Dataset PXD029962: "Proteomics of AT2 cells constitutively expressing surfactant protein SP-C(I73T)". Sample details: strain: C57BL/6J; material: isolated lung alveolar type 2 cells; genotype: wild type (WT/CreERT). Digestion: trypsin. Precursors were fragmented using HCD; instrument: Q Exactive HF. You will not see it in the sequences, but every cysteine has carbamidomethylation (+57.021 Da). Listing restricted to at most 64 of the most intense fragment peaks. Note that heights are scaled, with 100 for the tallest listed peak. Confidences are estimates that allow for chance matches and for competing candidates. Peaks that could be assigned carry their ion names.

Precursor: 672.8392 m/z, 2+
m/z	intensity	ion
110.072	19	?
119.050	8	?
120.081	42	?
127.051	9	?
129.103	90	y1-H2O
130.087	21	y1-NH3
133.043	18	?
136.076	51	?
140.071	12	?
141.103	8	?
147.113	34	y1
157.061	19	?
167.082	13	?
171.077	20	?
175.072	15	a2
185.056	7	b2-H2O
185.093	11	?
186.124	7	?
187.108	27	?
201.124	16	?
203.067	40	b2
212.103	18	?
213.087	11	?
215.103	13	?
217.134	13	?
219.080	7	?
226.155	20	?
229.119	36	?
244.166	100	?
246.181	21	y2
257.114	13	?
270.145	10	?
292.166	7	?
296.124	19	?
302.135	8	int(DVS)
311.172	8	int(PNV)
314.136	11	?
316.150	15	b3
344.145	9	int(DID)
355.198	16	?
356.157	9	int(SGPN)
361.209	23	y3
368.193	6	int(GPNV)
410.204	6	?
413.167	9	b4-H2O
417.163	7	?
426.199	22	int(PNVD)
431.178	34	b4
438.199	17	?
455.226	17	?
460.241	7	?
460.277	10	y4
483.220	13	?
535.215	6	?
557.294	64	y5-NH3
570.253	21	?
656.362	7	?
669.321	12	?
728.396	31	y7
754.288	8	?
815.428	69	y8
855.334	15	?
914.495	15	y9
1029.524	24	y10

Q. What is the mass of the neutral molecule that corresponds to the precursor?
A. Neutral mass = 2 × (m/z − 1.00728) = 1343.664 Da.

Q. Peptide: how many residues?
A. Peptide length = 13 residues.

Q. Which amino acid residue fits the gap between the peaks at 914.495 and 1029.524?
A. Here the gap is 115.029, a match for aspartate (D) with its residue mass of 115.027.

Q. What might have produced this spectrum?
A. SDIDVSGPNVDVK 99%

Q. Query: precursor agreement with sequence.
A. The calculated m/z is 672.8357, so the error is +5.2 ppm.

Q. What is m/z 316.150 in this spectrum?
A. Peak at m/z 316.150, assigned b3: the first 3 residues (SDI), charge 1+.